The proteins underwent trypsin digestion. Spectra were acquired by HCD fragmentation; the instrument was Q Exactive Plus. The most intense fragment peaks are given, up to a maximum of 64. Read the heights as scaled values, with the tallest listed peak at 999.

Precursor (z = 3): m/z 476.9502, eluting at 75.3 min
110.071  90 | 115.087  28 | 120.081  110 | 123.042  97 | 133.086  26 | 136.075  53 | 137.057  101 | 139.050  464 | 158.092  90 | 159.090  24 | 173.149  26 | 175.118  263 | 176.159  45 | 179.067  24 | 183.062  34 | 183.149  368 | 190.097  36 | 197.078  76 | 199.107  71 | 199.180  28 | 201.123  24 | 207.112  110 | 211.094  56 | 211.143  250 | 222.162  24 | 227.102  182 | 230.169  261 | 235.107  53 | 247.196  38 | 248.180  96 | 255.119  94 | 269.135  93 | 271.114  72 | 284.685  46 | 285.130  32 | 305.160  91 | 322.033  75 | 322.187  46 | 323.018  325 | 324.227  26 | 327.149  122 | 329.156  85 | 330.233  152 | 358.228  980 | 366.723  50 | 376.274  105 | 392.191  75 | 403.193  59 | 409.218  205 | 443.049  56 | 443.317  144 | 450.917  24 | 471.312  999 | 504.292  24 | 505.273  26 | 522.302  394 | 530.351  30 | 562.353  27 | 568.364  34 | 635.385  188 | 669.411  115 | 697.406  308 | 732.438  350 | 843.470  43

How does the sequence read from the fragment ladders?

The uncharged mass of the precursor at m/z 476.9502 (3+) is 1427.829 Da.

y-ion ladder, read starting at the C-terminus, from H2O plus a proton (19.018):
y1 175.118: +156.100 = R
y2 322.187: +147.069 = F
y3 409.218: +87.031 = S
y4 522.302: +113.084 = L/I
y5 635.385: +113.083 = L/I
y6 732.438: +97.053 = P
MH+ exceeds the last y ion by 696.40, corresponding to a gap (residues unknown)

b series | from N-terminus | start H+ (1.007):
b1 358.228: +357.221 = Q with the terminal +229.16
b2 471.312: +113.084 = L/I
b3 568.364: +97.052 = P
b4 697.406: +129.042 = E

The peptide (+229.16)-QLPEPLISFR is the match, with a theoretical mass of 1427.834 Da. Note that the steps do not separate L from I.

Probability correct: 99%
Assigned peaks:
175.118	y(1) +R
322.187	y(2) +F
409.218	y(3) +S
522.302	y(4) +I
635.385	y(5) +L
732.438	y(6) +P
366.723	y(6)++
358.228	b(1) +(+229.16)-Q
471.312	b(2) +L
568.364	b(3) +P
697.406	b(4) +E
158.092	y(1)-NH3
305.160	y(2)-NH3
392.191	y(3)-NH3
504.292	y(4)-H2O
505.273	y(4)-NH3
843.470	y(7)-H2O
330.233	a(1)
443.317	a(2)
669.411	a(4)
183.149	internal LP-CO
199.107	internal PE-CO
201.123	internal IS
207.112	internal SF-CO
211.143	internal LP
227.102	internal PE
235.107	internal SF
324.227	internal PLI
120.081	F immonium
230.169	cleaved tag